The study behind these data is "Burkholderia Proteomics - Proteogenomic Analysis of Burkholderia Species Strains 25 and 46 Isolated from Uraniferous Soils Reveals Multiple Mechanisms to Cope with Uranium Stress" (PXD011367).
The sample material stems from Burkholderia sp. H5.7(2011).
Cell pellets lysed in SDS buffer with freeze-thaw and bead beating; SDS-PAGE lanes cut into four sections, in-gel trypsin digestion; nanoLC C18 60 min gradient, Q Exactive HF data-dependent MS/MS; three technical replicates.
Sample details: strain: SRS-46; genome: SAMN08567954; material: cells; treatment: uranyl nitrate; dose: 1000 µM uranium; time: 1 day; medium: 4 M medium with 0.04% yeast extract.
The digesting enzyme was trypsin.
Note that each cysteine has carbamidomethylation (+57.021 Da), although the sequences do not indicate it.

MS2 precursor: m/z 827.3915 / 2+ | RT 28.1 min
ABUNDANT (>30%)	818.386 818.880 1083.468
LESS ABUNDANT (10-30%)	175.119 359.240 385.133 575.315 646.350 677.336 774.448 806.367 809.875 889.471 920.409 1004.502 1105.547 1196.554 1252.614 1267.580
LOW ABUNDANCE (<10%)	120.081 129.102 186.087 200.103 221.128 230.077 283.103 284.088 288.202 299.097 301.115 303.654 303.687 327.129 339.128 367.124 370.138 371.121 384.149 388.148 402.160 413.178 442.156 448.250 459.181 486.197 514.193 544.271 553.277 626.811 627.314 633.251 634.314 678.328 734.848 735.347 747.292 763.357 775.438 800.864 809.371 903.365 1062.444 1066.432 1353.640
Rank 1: QGDTFTDDKASEAIR (prob. 99%)
Theoretical neutral mass: 1652.7642 Da | Error: +2.6 ppm | Order not fixed by the main ion series: S11-E12
What each peak is:
120.08  immonium F
175.12  y1+
186.09  b2+
283.10  b3-H2O+
284.09  b3-NH3+
288.20  y2+
301.12  b3+
359.24  y3+
384.15  b4-H2O+
385.13  b4-NH3+
402.16  b4+
544.27  y10-H2O++
553.28  y10++
575.32  y5+
626.81  y11++
627.31  y11++ isotope
633.25  b6-NH3+
646.35  y6+
677.34  y12++
734.85  y13++
735.35  y13++ isotope
747.29  b7-H2O+
763.36  y14++
774.45  y7+
818.39  precursor-H2O++
818.88  precursor-NH3++
889.47  y8+
1004.50  y9+
1062.44  b10-NH3+
1105.55  y10+
1252.61  y11+